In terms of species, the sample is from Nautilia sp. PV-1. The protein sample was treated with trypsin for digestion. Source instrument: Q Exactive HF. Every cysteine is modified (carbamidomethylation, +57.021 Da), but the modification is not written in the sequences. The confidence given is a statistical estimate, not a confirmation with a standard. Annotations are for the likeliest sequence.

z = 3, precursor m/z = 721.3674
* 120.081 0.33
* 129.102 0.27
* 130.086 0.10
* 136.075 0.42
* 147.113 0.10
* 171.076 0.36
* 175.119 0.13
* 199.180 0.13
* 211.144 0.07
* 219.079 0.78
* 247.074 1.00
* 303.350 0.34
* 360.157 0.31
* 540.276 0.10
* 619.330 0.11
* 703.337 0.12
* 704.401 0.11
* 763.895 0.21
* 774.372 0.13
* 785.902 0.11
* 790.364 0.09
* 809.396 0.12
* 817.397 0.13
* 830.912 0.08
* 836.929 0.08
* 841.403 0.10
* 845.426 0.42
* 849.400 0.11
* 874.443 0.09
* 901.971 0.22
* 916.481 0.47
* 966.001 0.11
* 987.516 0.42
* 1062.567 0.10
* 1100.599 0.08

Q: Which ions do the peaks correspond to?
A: 147.113 is y1, 704.401 is y6, 916.481 is y8, 987.516 is y9, 1100.599 is y10, 619.330 is y11^2+, 763.895 is y14^2+, 845.426 is y15^2+, 901.971 is y16^2+, 247.074 is b2, 360.157 is b3, 129.102 is y1-H2O, 130.086 is y1-NH3, 219.079 is a2, 136.075 is imm(Y)

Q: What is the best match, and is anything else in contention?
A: DMIIYSTTHLAPDMLEALK (99%)

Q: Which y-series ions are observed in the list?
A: y1, y6, y8, y9, y10, y11, y14, y15 and y16.

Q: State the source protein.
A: Fumarate hydratase, alpha subunit (NAMH_1233, B9L5I8, Nautilia profundicola), residues 15 to 33.